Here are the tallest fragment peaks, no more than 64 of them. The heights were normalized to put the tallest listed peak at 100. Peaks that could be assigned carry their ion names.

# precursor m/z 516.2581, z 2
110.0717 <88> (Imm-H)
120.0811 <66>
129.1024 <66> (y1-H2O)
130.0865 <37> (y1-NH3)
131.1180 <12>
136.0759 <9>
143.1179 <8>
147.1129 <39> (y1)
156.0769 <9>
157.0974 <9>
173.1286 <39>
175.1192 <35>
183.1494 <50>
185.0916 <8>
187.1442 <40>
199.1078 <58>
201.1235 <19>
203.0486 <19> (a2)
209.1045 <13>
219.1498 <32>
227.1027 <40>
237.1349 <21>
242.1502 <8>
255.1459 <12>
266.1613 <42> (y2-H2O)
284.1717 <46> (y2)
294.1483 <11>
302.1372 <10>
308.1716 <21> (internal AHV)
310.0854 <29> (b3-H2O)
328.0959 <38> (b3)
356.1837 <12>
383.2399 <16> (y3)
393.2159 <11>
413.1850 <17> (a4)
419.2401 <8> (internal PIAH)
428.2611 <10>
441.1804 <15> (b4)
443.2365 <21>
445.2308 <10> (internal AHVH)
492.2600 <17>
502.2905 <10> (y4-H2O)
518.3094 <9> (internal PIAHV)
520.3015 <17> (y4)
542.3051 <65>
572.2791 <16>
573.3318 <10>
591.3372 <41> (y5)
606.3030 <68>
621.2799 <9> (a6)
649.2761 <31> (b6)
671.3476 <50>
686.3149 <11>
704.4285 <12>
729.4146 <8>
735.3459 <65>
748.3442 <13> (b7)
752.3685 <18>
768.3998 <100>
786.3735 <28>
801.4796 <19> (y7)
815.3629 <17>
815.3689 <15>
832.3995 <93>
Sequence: C[+39.9949]SPIAHVHK
How sure: 75%
Close rivals: another sequence or form (25%)

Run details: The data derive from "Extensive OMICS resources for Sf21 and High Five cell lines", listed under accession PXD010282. Species listed for the study: Spodoptera frugiperda and Trichoplusia ni. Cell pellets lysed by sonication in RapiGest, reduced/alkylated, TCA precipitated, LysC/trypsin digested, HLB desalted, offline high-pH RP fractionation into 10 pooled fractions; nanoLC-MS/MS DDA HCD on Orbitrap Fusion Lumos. Sample details: strain: Sf21; material: cells; extract: tryptic peptides, high pH reversed-phase prefractionated; method: MaxQuant Andromeda peak list, HCD FTMS. Proteins were proteolysed with trypsin. Peaks come from MaxQuant's processed lists, in which most multiply charged fragments are given as 1+.